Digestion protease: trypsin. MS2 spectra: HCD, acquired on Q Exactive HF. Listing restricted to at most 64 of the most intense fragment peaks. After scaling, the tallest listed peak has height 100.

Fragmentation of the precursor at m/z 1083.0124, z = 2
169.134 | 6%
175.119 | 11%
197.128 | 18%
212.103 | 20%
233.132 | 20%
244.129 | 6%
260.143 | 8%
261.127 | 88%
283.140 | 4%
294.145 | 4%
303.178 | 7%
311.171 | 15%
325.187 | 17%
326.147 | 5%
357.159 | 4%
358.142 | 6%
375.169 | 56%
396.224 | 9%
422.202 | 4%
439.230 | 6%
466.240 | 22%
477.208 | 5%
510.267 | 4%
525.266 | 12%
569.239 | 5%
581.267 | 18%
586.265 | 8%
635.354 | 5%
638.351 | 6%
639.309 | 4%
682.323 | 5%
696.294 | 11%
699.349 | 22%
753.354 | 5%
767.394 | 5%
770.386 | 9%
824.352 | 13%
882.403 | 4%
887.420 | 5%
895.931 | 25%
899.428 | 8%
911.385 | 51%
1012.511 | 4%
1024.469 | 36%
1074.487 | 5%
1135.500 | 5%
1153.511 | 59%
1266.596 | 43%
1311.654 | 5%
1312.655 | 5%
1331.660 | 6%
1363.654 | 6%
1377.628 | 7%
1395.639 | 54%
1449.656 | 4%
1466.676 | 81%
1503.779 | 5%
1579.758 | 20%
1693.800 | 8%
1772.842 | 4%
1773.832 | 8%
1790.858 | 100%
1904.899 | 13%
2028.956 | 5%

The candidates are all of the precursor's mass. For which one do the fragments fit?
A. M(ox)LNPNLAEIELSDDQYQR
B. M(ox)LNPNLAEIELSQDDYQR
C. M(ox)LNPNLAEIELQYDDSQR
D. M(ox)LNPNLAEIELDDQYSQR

M(ox)LNPNLAEIELSQDDYQR, candidate B. Count the b and y ions that match: 22 for A, 24 for B, 20 for C and 20 for D.

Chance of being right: 99%
Interpreted peaks: [(175.119, "y1"), (197.128, "b2-CH4SO"), (212.103, "int NP"), (233.132, "a2"), (261.127, "b2"), (303.178, "y2"), (311.171, "b3-CH4SO"), (325.187, "int LNP"), (326.147, "int NPN"), (357.159, "b3-H2O"), (358.142, "b3-NH3"), (375.169, "b3"), (396.224, "int PNLA"), (439.230, "int LNPN"), (466.240, "y3"), (525.266, "int PNLAE"), (569.239, "b5-NH3"), (581.267, "y4"), (586.265, "b5"), (635.354, "b6-CH4SO"), (638.351, "int PNLAEI"), (682.323, "b6-NH3"), (696.294, "y5"), (699.349, "b6"), (753.354, "b7-NH3"), (770.386, "b7"), (824.352, "y6"), (882.403, "b8-NH3"), (887.420, "y15-NH3++"), (895.931, "y15++"), (899.428, "b8"), (911.385, "y7"), (1012.511, "b9"), (1024.469, "y8"), (1135.500, "y9-H2O"), (1153.511, "y9"), (1266.596, "y10"), (1377.628, "y11-H2O"), (1395.639, "y11"), (1449.656, "y12-NH3"), (1466.676, "y12"), (1579.758, "y13"), (1693.800, "y14"), (1772.842, "y15-H2O"), (1773.832, "y15-NH3"), (1790.858, "y15"), (1904.899, "y16")]